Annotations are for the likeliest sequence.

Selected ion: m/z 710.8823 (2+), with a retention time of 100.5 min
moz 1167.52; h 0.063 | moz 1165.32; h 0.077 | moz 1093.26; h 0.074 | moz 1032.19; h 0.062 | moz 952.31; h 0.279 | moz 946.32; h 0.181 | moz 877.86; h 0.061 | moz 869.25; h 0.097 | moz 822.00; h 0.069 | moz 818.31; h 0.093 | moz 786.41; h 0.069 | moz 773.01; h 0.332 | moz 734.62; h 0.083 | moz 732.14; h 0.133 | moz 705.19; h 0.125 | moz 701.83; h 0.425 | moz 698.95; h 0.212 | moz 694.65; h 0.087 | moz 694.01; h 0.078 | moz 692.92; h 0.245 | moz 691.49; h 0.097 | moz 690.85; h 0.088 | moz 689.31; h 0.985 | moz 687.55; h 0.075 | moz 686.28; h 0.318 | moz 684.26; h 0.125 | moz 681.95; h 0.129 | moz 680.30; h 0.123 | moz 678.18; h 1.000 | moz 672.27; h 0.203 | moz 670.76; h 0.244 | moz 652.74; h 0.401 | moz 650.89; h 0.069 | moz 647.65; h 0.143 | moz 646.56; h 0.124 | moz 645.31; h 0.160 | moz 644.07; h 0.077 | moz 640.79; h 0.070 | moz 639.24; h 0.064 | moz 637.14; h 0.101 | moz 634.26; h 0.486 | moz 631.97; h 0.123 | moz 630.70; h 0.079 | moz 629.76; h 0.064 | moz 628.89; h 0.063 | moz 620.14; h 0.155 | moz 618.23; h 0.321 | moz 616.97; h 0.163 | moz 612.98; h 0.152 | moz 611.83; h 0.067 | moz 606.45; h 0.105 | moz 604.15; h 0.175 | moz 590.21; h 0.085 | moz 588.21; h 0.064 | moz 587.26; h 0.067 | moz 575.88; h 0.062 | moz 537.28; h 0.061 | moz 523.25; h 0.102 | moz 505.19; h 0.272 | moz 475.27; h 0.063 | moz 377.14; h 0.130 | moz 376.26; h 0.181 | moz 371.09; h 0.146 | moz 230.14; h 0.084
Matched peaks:
b4: 689.31
y6-H3PO4: 634.26
p-H2O++: 701.83
b3: 618.23
b2: 505.19
b4-NH3: 672.27
y3: 371.09
y6: 732.14
b1: 377.14
y8-H3PO4: 818.31
a3: 590.21
b5: 786.41
y5-H3PO4: 537.28
Match: [TMT6plex]-FQLAPPS[Phospho]PVR - 0.98
Modified residues: a TMT 6/10/11-plex tag on the N-terminus and phosphorylation on S7; Matched intensity: 32%; Bonds covered: 6 of 9; Protein match: Protein phosphatase 1 regulatory subunit 35 (Ppp1r35, Q9D8C8); Protein positions: 79-88; Organism: Mus musculus; Neutral mass: 1419.750 Da

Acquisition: Taxon: Mus musculus. For digestion, trypsin was used. Peptide fragmentation: CID. Fragments were measured at unit resolution, so match them within 0.5 m/z.